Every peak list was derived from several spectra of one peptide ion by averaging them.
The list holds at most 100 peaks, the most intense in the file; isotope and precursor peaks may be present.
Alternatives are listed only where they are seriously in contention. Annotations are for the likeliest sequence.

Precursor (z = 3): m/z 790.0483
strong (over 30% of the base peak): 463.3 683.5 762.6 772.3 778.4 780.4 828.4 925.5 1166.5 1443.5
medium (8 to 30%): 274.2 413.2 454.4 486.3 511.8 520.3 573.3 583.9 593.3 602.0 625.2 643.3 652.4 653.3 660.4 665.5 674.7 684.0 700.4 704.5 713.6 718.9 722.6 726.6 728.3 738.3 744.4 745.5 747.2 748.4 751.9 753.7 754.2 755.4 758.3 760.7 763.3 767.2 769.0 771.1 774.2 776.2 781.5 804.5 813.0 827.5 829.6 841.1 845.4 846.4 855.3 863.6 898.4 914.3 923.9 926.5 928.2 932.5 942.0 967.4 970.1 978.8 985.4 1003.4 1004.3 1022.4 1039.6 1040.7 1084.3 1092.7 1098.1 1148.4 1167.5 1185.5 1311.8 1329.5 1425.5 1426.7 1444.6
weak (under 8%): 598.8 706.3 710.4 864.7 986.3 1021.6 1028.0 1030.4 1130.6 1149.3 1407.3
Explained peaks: y_2 at 274.2, y_5 at 573.3, y_6 at 660.4, y_8 at 828.4, y_9 at 925.5, y_9++ at 463.3, y_10++ at 520.3, y_11++ at 602.0, y_12++ at 683.5, y_13++ at 718.9, y_14++ at 762.6, y_15++ at 813.0, y_16++ at 863.6, y_17++ at 928.2, y_19++ at 1028.0, y_20++ at 1092.7, b_4 at 413.2, b_6 at 643.3, b_7 at 744.4, b_8 at 845.4, b_9 at 932.5, b_10 at 1003.4, b_11 at 1166.5, b_11++ at 583.9, b_12++ at 665.5, b_13 at 1443.5, b_13++ at 722.6, b_14++ at 771.1, b_17++ at 898.4, b_18++ at 942.0, y_10-H2O at 1021.6, y_4 or a_5 at 486.3, b_7 M+1 at 745.5, y_8 M+1 at 829.6, b_8 M+1 at 846.4, y_9 M+1 at 926.5, b_10 M+1 at 1004.3, b_11 M+1 at 1167.5, b_13 M+1 at 1444.6
Ranking:
* IAEVTETTSAYYNPPASSPDVR, very high
PTMs: none
Chemical formula: C103H158N26O38
Matched intensity: 51%
Protein's organism: Schizosaccharomyces pombe
Order taken from the database: I1-A2, P15-A16, P19-D20, V21-R22

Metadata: This one is from Schizosaccharomyces pombe. Fragmentation method: CID. Fragments were measured at unit resolution, so match them within 0.5 m/z.